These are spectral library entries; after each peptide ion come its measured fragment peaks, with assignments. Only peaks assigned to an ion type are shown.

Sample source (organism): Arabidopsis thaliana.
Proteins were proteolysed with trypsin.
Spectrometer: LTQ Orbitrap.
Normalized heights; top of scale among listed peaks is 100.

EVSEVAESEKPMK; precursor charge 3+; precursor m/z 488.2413
[129.102, 28.8] <y1-H2O> / [130.086, 15.2] <y1-NH3> / [147.114, 13.0] <y1> / [171.112, 18.1] <int VA> / [189.086, 43.7] <int SE-CO> / [199.072, 23.0] <int SE-H2O> / [201.088, 15.5] <int AE> / [201.123, 100.0] <a2>
[217.082, 73.0] <int SE> / [316.147, 20.2] <b3> / [375.207, 49.5] <y3> / [415.707, 26.2] <y7-H2O²⁺> / [460.233, 48.1] <y8²⁺> / [503.304, 21.6] <y4> / [509.768, 49.8] <y9²⁺> / [617.802, 29.9] <y11²⁺>
[719.378, 59.2] <y6> / [848.422, 62.1] <y7> / [919.455, 66.7] <y8> / [1018.540, 22.4] <y9>
Conf.: high

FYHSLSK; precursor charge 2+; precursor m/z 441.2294
[110.071, 36.6] <H immonium> / [120.080, 100.0] <F immonium> / [129.102, 35.0] <y1-H2O> / [130.086, 19.3] <y1-NH3> / [136.075, 65.3] <Y immonium> / [147.112, 17.1] <y1> / [216.135, 11.1] <y2-H2O> / [225.098, 28.4] <int HS>
[234.145, 25.1] <y2> / [277.158, 13.3] <y5-H2O²⁺> / [283.144, 77.1] <a2> / [286.163, 65.5] <y5²⁺> / [301.130, 14.8] <int YH> / [347.228, 11.9] <y3> / [367.695, 26.7] <y6²⁺> / [388.164, 10.9] <int YHS>
[434.261, 54.2] <y4> / [448.199, 20.0] <b3> / [535.230, 13.7] <b4> / [553.308, 22.6] <y5-H2O> / [571.320, 84.7] <y5> / [734.383, 32.3] <y6>
Conf.: high

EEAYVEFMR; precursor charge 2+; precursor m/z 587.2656
[136.075, 81.2] <Y immonium> / [175.119, 27.7] <y1> / [453.229, 45.2] <y3> / [582.273, 58.9] <y4> / [681.339, 100.0] <y5> / [844.404, 36.5] <y6> / [915.439, 33.2] <y7>
Conf.: high

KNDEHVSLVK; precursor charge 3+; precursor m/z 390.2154
[110.071, 54.8] <H immonium> / [129.101, 89.5] <y1-H2O> / [130.086, 77.4] <y1-NH3> / [147.112, 100.0] <y1> / [215.138, 25.6] <y4-NH3²⁺> / [246.180, 25.2] <y2> / [312.639, 18.7] <b5²⁺> / [341.715, 17.7] <y6²⁺>
[396.683, 18.0] <b7-H2O²⁺> / [397.180, 23.7] <b7-NH3²⁺> / [405.692, 28.4] <b7²⁺> / [446.298, 28.7] <y4> / [545.365, 16.3] <y5> / [624.272, 28.3] <b5>
Conf.: high